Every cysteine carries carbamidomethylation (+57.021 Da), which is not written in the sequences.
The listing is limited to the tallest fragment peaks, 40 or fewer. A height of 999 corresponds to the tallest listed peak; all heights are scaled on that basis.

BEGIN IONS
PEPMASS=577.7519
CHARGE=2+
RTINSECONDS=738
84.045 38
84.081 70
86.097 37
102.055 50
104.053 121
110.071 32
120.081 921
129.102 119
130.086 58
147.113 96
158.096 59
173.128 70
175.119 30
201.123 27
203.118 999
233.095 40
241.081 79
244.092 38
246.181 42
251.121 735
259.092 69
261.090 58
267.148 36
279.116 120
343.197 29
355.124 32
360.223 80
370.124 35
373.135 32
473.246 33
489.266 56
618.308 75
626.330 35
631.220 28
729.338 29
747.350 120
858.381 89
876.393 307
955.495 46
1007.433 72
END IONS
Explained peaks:
84.045	imm(E-H2O)
84.081	imm(K-NH3)
102.055	imm(E)
104.053	imm(M)
120.081	imm(F)
129.102	y1-H2O
130.086	y1-NH3
147.113	y1
233.095	internal ME-CO
241.081	internal EE-H2O
244.092	internal EN
246.181	y2
251.121	a2
259.092	internal EE
261.090	internal ME
279.116	b2
343.197	y3-NH3
355.124	internal EEN-H2O
360.223	y3
373.135	internal EEN
489.266	y4
618.308	y5
729.338	y6-H2O
747.350	y6
858.381	y7-H2O
876.393	y7
1007.433	y8
ID: FMEEEENVK (confidence 0.90)
Formula: C49H75N11O19S | Calculated mass: 1153.4961 Da | Mass error: -6.0 ppm | Intensity explained: 71% | Bond coverage: 8 of 8 | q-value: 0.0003 | Taxon: Coprothermobacter proteolyticus | Neutral mass: 1153.489 Da | Order not fixed by the main ion series: none

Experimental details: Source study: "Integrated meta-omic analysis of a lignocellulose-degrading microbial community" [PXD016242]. Sample details: organism: SEM1b microbial consortium (Ruminiclostridium thermocellum, Coprothermobacter proteolyticus, Methanothermobacter thermautotrophicus and others); material: cells from culture; medium: spruce cellulose medium; time: 18 h. Proteins were digested with trypsin. Mass spectrometer Q Exactive, fragmentation HCD.